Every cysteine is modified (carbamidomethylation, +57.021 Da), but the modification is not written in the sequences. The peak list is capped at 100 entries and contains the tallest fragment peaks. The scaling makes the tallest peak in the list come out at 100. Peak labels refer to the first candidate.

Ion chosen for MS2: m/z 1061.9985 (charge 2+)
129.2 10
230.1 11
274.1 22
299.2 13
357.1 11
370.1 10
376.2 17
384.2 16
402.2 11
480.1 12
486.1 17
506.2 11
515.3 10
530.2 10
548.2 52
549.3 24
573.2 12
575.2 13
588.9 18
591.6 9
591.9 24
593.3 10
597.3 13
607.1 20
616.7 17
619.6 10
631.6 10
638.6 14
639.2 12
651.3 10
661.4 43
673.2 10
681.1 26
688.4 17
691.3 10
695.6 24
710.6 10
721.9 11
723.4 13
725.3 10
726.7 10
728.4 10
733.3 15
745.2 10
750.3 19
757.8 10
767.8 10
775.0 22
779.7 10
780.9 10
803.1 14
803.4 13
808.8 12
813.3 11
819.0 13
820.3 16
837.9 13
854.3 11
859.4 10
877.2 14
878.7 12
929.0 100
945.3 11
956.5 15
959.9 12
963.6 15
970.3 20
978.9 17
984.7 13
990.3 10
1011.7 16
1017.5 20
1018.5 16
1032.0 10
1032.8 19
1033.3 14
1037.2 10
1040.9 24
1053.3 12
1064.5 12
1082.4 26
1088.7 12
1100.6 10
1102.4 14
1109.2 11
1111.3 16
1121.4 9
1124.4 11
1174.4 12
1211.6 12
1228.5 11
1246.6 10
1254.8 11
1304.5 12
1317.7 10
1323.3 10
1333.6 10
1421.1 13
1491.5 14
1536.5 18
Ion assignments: 376.2 [y3 +TQK] | 548.2 [y5 +GD] | 661.4 [y6 +I] | 1017.5 [y9 +EQV] | 1246.6 [y11 +TQ] | 1333.6 [y12 +S] | 402.2 [b4] | 877.2 [b8] | 530.2 [y5-H2O] | 384.2 [b4-H2O] | 859.4 [b8-H2O] | 549.3 [y5 iso1] | 1018.5 [y9 iso1]
Peptide: ISNSWDSSTQEQVIGDTQK
Probability: 0.99
Next best: none
Modifications: none | Chemical formula: C88H139N25O36 | Calculated monoisotopic mass: 2121.9815 Da | Error: +0.5 ppm | Explained intensity: 17% | Backbone bonds with an ion: 7 of 18 | Order not fixed by the main ion series: I1-S4, W5-S7, T9-Q10, E11-V13, G15-D16, T17-K19

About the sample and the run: Derived from Trichodesmium erythraeum IMS101. Sample details: strain: IMS101. Digestion of the proteins employed trypsin. Mass spectrometer: Orbitrap Fusion. Fragment tolerance: 0.5 m/z.